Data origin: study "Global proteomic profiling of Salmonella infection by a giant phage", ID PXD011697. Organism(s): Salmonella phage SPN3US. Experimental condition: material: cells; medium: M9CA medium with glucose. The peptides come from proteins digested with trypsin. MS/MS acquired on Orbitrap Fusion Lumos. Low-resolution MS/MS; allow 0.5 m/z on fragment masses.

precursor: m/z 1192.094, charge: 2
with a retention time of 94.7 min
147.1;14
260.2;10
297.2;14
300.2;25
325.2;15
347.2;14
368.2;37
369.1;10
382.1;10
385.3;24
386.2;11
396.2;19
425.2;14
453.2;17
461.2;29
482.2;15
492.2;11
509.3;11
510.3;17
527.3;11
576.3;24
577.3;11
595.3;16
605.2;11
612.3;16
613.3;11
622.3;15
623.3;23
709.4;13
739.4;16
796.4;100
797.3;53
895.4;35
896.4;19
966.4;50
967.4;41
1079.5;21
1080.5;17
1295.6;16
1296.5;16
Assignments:
147.1 → y1
260.2 → y2
300.2 → b4
347.2 → y3
396.2 → b5-NH3
453.2 → b6-NH3
461.2 → y4
509.3 → b7-H2O
510.3 → b7-NH3
527.3 → b7
576.3 → y5
577.3 → y5 M+1
612.3 → a8
622.3 → b8-H2O
623.3 → b8-NH3
709.4 → b9-H2O
739.4 → y6
796.4 → y7
797.3 → y7 M+1
895.4 → y8
896.4 → y8 M+1
966.4 → y9
1079.5 → y10
1080.5 → y10 M+1
1295.6 → y12
1296.5 → y12 M+1
Possible identities: {"AGNGLGGLSTM[Oxidation]LSEIAVGYDNSLK": 0.99}
Monoisotopic mass: 2382.1737 Da | Share of listed intensity explained: 72% | Bonds covered: 13 of 23 | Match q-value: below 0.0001 | Source protein: Uncharacterized protein (SPN3US_0022, G5DEB5) | Location: 391-414 | Precursor neutral mass: 2382.173 Da